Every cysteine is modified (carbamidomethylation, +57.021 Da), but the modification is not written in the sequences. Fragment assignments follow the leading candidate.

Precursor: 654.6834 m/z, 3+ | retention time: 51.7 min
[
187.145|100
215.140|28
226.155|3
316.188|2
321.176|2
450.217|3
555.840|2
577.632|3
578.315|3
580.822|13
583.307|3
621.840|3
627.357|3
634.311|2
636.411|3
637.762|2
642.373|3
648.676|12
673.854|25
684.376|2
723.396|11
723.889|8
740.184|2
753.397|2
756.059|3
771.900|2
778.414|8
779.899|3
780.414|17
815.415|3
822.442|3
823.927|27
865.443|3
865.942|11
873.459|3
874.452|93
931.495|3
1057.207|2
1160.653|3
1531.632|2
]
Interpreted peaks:
321.176  y3 +KSS
450.217  y4 +E
578.315  y5 +K
1160.653  y10
580.822  y10 2+
673.854  y12 2+ +AD
723.396  y13 2+ +V
780.414  y14 2+ +N
823.927  y15 2+ +S
874.452  y16 2+ +T
583.307  y16 3+
215.140  b2 +TL
316.188  b3 +T
771.900  y14-NH3 2+
815.415  y15-NH3 2+
865.443  y16-H2O 2+
865.942  y16-NH3 2+
187.145  a2
648.676  parent-H2O 3+
Possible peptides: {"TLTSNVADSPRNKKEKSS": "99%"}
Modifications: none
Elemental formula: C80H140N26O31
Calculated mass: 1961.0178 Da
Mass error: +5.4 ppm
Species: Homo sapiens
Neutral mass: 1961.028 Da
Order taken from the database: T1-L2, A7-D8, S9-K13, K16-S18

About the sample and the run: The sample was obtained from Homo sapiens. Experimental condition: material: glioblastoma cell line cells. Fragmentation | HCD.